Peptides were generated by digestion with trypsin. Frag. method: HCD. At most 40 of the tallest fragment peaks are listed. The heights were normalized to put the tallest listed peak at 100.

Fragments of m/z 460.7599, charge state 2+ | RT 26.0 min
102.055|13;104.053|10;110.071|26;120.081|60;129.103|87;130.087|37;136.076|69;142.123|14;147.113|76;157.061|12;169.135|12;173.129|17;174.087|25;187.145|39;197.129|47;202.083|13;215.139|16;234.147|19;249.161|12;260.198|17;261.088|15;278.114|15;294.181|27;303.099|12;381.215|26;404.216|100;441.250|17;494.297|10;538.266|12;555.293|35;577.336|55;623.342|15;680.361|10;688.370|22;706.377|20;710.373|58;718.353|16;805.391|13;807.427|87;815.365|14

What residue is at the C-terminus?
It is lysine (K).

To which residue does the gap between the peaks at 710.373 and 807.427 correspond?
The separation is 97.054, consistent with proline (P) at residue mass 97.053.

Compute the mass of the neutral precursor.
The calculation (m/z − 1.00728) × 2 returns 919.505 Da.

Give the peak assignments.
y7++ (404.22), y1-H2O (129.10), y7 (807.43), y1 (147.11), imm. F (120.08), y6 (710.37), y1-NH3 (130.09), y2 (260.20), y5 (623.34), imm. E (102.06), y4 (494.30)

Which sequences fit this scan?
1. IPSESFLK | 0.98
Looks chimeric with: NSYNFFK/2 at m/z 460.22, with b2 (202.08), y2 (294.18), y3 (441.25), y4 (555.29), y5 (718.35), y6 (805.39)